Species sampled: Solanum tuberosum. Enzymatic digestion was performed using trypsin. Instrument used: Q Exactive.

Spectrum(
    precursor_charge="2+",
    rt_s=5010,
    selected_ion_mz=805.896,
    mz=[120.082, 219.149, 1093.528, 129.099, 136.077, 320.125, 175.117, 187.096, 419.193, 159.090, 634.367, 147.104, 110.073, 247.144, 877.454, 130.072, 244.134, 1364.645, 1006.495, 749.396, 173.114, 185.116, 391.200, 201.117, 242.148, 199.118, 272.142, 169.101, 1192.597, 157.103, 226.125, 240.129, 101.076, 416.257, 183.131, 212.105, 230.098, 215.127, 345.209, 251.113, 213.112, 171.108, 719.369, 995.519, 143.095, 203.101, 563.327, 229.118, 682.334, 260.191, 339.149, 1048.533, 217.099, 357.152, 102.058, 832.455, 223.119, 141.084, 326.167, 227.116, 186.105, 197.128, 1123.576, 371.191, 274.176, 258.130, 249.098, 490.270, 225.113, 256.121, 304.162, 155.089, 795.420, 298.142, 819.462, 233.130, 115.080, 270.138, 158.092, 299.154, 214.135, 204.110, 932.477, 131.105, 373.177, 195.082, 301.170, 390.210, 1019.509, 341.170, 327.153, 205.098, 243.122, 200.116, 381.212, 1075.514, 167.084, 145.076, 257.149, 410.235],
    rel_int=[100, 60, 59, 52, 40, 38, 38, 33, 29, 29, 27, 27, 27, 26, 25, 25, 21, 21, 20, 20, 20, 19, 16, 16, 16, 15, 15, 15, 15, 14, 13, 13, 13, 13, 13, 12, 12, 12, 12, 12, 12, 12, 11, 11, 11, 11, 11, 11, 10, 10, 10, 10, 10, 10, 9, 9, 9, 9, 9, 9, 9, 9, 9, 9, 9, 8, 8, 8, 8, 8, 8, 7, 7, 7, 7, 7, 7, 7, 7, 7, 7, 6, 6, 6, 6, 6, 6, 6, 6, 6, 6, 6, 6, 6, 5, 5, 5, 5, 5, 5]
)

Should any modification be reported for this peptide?
No, there is none to report.

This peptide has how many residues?
It has 15 residues.

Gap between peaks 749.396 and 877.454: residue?
The gap comes to 128.058. The residue that fits is glutamine (Q), residue mass 128.059.

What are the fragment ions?
120.08,immonium F
158.09,y1-NH3
175.12,y1
219.15,a2
242.15,AAV internal
247.14,b2
304.16,b3
320.13,FGD internal
391.20,a4
416.26,y4
419.19,b4
563.33,y5
634.37,y6
749.40,y7
877.45,y8
1006.50,y9
1075.51,y10-H2O
1093.53,y10
1192.60,y11
1364.65,y13

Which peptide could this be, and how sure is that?
1. VFGDVSEQDAFAAVR, probability 0.99

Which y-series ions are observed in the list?
y1, y4, y5, y6, y7, y8, y9, y10, y11 and y13.